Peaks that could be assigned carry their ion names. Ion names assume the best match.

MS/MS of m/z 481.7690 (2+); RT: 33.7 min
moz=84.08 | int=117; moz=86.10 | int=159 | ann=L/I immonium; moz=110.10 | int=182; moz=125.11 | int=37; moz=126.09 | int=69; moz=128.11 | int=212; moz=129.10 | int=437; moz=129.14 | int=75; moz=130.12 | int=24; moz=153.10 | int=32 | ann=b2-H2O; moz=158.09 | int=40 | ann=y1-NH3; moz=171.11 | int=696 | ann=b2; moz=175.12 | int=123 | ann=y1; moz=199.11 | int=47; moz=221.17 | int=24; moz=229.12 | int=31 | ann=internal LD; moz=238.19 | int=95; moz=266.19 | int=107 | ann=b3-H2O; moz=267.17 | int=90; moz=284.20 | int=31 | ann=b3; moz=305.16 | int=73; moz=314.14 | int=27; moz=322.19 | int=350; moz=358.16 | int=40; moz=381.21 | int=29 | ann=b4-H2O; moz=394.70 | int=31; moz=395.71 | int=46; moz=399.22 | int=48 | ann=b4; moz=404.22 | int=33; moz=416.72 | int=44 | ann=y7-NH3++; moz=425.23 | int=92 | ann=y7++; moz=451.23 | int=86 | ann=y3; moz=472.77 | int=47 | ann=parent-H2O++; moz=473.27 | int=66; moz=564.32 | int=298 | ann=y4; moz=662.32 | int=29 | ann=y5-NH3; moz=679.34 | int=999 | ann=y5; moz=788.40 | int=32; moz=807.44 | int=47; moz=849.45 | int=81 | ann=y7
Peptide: IGLDIFER
Confidence: likely
Observed mass: 961.523 Da

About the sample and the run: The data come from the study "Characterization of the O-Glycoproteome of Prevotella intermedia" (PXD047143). Source species: Prevotella intermedia ATCC 25611 = DSM 20706. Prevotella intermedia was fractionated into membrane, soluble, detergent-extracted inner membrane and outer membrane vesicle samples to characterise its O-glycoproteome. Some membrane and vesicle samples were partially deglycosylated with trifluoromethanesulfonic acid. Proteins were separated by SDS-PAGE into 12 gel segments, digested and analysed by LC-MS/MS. Sample conditions: strain: ATCC 25611. The digest was prepared with trypsin. Acquisition instrument: Orbitrap Fusion Lumos.